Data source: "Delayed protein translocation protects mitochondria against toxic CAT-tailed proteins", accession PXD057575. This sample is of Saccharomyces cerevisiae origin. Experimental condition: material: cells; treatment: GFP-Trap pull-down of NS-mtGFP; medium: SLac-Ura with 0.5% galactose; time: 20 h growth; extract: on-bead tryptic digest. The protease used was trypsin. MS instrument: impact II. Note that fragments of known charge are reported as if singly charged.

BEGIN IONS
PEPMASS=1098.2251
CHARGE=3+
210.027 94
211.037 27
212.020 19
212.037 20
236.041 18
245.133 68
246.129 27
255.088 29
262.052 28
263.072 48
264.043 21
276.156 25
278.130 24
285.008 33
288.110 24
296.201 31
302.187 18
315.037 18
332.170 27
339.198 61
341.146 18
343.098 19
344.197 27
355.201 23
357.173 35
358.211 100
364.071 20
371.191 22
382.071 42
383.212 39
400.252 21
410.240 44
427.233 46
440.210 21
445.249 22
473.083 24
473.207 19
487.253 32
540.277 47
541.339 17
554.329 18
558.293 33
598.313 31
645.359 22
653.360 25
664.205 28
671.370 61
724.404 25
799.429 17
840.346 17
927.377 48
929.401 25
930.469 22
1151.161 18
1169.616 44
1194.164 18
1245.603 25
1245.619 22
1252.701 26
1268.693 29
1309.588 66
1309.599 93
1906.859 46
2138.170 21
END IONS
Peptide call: TSIANALAGELQVPFISISAPSVVSGM(ox)SGESEK - probable, 90%
Molecular formula: C142H234N36O51S | Monoisotopic mass: 3291.6544 Da | Precursor error: -0.3 ppm | Explained intensity: 31% | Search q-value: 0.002 | From protein: Ribosome biogenesis ATPase RIX7 (RIX7, Q07844) | Position in protein: 253-285
Labelled peaks: 276.16 -> y2, 840.35 -> y8, 927.38 -> y9, 1309.60 -> y13, 487.25 -> b5, 558.29 -> b6, 671.37 -> b7, 799.43 -> b9, 1169.62 -> b12, 1268.69 -> b13, 1245.60 -> y13-CH4SO, 355.20 -> b4-H2O, 540.28 -> b6-H2O, 653.36 -> b7-H2O, 724.40 -> b8-H2O, 344.20 -> VPF internal, 371.19 -> ELQ internal, 445.25 -> PFIS internal, 645.36 -> PFISIS internal